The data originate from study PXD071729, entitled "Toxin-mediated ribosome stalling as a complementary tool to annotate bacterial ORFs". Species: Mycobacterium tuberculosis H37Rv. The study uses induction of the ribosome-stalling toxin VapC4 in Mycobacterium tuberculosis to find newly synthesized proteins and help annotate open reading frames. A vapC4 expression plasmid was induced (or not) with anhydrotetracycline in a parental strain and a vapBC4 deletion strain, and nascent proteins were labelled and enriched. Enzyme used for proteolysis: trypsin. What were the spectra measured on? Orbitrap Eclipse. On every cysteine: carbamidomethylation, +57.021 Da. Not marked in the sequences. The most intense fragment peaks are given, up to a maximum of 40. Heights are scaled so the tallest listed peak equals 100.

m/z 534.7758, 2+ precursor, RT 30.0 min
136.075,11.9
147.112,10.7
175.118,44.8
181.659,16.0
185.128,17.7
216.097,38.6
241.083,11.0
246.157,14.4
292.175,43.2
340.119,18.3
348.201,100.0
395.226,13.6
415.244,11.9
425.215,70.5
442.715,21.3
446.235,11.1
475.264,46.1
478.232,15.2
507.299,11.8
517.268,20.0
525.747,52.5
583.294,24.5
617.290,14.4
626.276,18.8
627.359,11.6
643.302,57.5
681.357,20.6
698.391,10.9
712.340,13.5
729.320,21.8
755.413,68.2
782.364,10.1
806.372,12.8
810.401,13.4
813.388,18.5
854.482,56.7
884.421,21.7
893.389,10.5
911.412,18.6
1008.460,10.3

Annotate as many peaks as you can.
* 175.118 = y1
* 583.294 = y5
* 884.421 = y8
* 442.715 = y8++
* 813.388 = y7
* 185.128 = b2
* 478.232 = y9++
* 246.157 = y2
* 712.340 = y6
* 446.235 = y4

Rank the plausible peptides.
LAATEHAEAR - confident, 99%

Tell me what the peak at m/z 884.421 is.
The m/z 884.421 peak is y8, meaning the last 8 residues (ATEHAEAR), charge 1+.

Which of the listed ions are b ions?
b2.

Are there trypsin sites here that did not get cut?
Zero.